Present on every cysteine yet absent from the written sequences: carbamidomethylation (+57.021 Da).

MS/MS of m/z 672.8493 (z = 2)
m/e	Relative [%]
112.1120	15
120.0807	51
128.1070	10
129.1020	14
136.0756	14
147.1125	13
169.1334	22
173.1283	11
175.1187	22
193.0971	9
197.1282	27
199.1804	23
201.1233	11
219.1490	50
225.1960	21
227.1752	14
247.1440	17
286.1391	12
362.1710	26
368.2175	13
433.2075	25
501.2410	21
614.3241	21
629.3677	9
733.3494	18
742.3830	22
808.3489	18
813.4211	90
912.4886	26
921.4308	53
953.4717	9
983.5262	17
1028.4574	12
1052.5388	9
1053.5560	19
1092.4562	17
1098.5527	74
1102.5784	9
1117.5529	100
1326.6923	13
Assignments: [(175.1187, "y1"), (501.2410, "y5"), (614.3241, "y6"), (742.3830, "y7"), (813.4211, "y8"), (912.4886, "y9"), (983.5262, "y10"), (1098.5527, "y11"), (247.1440, "b2"), (362.1710, "b3"), (433.2075, "b4"), (219.1490, "a2"), (286.1391, "VDA internal"), (120.0807, "imm(F)")]
Likeliest peptide: FVDAVAQLGGPDR
Estimated probability: 0.99
Runners-up: none
Modifications: none
Precursor error: +0.5 ppm
Matched intensity: 49%
Backbone bonds with an ion: 8 of 12
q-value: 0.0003
Precursor neutral mass: 1343.684 Da
Order taken from the database: F1-V2, G9-D12

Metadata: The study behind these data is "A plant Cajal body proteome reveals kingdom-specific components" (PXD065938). The sample derives from Nicotiana benthamiana. The protein sample was treated with trypsin for digestion. Fragments with a clear isotope pattern were recalculated as singly charged ions.